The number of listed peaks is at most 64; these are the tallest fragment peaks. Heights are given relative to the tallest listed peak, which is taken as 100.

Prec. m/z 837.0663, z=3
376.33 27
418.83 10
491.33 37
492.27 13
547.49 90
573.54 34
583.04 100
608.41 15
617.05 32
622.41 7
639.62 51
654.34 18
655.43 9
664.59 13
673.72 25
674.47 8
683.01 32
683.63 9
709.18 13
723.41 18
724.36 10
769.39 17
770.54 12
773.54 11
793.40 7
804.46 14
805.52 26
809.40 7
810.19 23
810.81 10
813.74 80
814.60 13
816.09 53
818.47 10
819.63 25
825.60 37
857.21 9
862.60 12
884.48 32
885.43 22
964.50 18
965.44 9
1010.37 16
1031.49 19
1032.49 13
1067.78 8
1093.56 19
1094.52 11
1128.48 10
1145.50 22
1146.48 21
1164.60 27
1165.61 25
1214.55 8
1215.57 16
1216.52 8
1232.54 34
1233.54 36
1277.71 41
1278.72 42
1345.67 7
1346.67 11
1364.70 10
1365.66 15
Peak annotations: {"583.04": "b8++", "547.49": "b7++", "813.74": "b12++", "639.62": "b9++", "1277.71": "b9", "491.33": "y2", "1232.54": "y8", "683.01": "b10++", "617.05": "y8++", "884.48": "y5", "1164.60": "b8", "376.33": "y1", "885.43": "y5 M+1", "1145.50": "y7", "1093.56": "b7", "1031.49": "y6", "654.34": "y3", "723.41": "b4", "964.50": "b6", "769.39": "y4", "1215.57": "y8-NH3", "804.46": "b12-H2O++", "492.27": "y2 M+1", "709.18": "y10++", "1032.49": "y6 M+1", "1346.67": "b10-H2O", "773.54": "y11++", "1094.52": "b7 M+1", "818.47": "b5-H2O", "1364.70": "b10", "724.36": "b4 M+1", "1128.48": "y7-NH3", "655.43": "y3 M+1", "965.44": "b6 M+1", "1067.78": "b16++", "1216.52": "y8-NH3 M+1", "1214.55": "y8-H2O", "1345.67": "y9", "622.41": "b3"}
Proposed peptide: (+229.16)-DYNTLQEALSNM(+15.99)DDYDK(+229.16), secure
Chemical formula: C101[13C]8H167N23[15N]2O40S | Theoretical neutral mass: 2508.1732 Da | Error: +1.5 ppm | Share of listed intensity explained: 65% | Bonds covered: 13 of 16 | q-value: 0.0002 | Protein: Integrator complex subunit 14 (INTS14, Q96SY0) | Protein positions: 69-85 | Neutral mass: 2508.177 Da | Order not shown by the fragments: D1-N3, L5-Q6

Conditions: Biological source: Homo sapiens. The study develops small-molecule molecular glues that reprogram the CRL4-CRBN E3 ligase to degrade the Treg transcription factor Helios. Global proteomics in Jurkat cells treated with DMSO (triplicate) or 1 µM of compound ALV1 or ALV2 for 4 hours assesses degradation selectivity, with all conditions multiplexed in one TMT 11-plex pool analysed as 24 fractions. Recorded for this sample: run type: fraction series; strain: Jurkat; material: cells; health: T-cell acute lymphoblastic leukemia cell line; time: 4 hours; tmt channels: vehicle (DMSO) x3, ALV1 1 µM, ALV2 1 µM; fraction: 9. Proteins were proteolysed with trypsin. Acquired on Orbitrap Fusion Lumos with CID. Expect fragment mass errors of up to 0.5 m/z.